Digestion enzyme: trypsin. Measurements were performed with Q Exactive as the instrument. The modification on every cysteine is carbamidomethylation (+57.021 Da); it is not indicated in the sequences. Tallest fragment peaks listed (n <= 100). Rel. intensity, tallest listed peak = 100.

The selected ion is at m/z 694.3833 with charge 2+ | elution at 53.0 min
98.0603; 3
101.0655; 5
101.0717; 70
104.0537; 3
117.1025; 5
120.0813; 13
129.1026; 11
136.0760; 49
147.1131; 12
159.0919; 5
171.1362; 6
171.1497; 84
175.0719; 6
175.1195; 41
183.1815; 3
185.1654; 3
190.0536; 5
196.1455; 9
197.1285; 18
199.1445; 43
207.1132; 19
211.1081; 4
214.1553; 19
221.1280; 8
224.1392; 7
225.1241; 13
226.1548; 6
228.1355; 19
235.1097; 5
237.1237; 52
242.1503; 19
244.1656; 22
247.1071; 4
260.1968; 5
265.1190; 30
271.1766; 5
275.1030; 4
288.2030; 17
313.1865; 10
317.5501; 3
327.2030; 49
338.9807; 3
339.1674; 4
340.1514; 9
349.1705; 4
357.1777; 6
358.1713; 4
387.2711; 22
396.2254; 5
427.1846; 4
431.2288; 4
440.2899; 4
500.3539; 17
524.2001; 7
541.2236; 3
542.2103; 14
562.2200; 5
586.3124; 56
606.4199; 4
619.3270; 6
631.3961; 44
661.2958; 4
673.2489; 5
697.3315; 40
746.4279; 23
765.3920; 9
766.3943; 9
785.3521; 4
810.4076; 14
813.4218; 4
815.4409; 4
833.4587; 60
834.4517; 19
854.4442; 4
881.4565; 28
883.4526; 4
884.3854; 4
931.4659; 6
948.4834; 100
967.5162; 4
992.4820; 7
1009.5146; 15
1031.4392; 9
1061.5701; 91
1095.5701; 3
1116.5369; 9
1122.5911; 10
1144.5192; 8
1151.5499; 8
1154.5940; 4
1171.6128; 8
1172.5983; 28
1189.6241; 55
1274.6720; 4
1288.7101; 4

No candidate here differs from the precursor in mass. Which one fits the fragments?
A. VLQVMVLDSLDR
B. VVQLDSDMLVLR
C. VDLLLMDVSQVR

The peptide is VVQLDSDMLVLR (B). b and y ions matched to peaks: 4 for A, 14 for B and 2 for C.

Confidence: near certain
Fragment ions:
  948.4834 y(8)
  1061.5701 y(9)
  171.1497 a(2)
  101.0717 immonium Q
  833.4587 y(7)
  586.3124 y(10)-H2O²⁺
  1189.6241 y(10)
  327.2030 b(3)
  631.3961 y(5)
  199.1445 b(2)
  175.1195 y(1)
  1172.5983 y(10)-NH3
  746.4279 y(6)
  387.2711 y(3)
  228.1355 internal-VQ
  242.1503 internal-QL
  214.1553 internal-QL-CO
  500.3539 y(4)
  288.2030 y(2)
  1171.6128 y(10)-H2O
  357.1777 internal-QLD
  931.4659 y(8)-NH3
  271.1766 y(2)-NH3
  440.2899 b(4)
  1288.7101 y(11)
  815.4409 y(7)-H2O
  104.0537 immonium M